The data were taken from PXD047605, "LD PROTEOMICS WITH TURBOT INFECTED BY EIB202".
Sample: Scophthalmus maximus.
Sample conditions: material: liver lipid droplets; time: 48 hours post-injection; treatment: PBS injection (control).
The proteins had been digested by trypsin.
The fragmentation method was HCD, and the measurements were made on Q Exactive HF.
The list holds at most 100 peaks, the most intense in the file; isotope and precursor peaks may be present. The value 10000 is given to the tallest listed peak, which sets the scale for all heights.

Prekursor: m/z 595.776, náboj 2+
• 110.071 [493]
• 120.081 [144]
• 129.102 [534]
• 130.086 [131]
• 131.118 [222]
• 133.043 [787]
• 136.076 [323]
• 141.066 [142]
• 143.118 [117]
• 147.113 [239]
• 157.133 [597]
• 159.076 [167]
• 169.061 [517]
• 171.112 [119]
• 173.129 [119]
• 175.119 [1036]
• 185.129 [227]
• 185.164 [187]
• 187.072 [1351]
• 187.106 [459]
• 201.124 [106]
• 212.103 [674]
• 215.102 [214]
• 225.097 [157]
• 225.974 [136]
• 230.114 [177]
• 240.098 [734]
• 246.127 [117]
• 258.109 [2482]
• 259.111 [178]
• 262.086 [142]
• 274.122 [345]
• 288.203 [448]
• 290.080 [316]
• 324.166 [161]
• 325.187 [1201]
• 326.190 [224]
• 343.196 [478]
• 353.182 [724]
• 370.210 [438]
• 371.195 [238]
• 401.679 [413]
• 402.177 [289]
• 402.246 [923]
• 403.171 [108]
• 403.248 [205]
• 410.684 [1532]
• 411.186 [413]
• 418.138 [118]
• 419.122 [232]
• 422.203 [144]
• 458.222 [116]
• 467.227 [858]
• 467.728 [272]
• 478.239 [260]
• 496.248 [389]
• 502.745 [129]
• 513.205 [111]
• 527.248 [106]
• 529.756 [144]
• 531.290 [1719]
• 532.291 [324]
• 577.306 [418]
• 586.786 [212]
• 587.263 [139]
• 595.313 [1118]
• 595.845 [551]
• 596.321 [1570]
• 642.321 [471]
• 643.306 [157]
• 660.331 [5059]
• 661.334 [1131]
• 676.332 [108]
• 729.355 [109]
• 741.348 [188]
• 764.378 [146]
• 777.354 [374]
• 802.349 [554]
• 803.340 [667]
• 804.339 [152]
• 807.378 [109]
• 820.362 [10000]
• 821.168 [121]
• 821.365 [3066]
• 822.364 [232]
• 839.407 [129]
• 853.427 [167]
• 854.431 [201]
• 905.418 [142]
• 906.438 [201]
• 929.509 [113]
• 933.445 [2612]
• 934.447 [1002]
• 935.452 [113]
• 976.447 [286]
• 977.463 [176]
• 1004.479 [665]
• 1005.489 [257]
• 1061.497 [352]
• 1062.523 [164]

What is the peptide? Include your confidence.
EGALC(cam)EENLR
P(correct): 99%

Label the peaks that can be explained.
m/z 175.119: y1 +R
m/z 288.203: y2 +L
m/z 402.246: y3 +N
m/z 531.290: y4 +E
m/z 660.331: y5 +E
m/z 820.362: y6 +C(cam)
m/z 410.684: y6^2+
m/z 933.445: y7 +L
m/z 467.227: y7^2+
m/z 1004.479: y8 +A
m/z 502.745: y8^2+
m/z 1061.497: y9 +G
m/z 187.072: b2 +EG
m/z 258.109: b3 +A
m/z 371.195: b4 +L
m/z 642.321: y5-18
m/z 643.306: y5-17
m/z 802.349: y6-18
m/z 803.340: y6-17
m/z 401.679: y6-18^2+
m/z 458.222: y7-18^2+
m/z 169.061: b2-18
m/z 240.098: b3-18
m/z 353.182: b4-18
m/z 159.076: a2
m/z 230.114: a3
m/z 343.196: a4
m/z 587.263: p-17^2+
m/z 157.133: int AL-28
m/z 185.129: int AL
m/z 246.127: int LC(cam)-28
m/z 262.086: int C(cam)E-28
m/z 274.122: int LC(cam)
m/z 290.080: int C(cam)E
m/z 419.122: int C(cam)EE
m/z 133.043: Imm-C(cam)
m/z 259.111: b3 13C
m/z 403.248: y3 13C
m/z 411.186: y6^2+ 13C
m/z 467.728: y7^2+ 13C
m/z 532.291: y4 13C
m/z 661.334: y5 13C
m/z 804.339: y6-17 13C
m/z 821.365: y6 13C
m/z 822.364: y6 13C2
m/z 934.447: y7 13C
m/z 935.452: y7 13C2
m/z 1005.489: y8 13C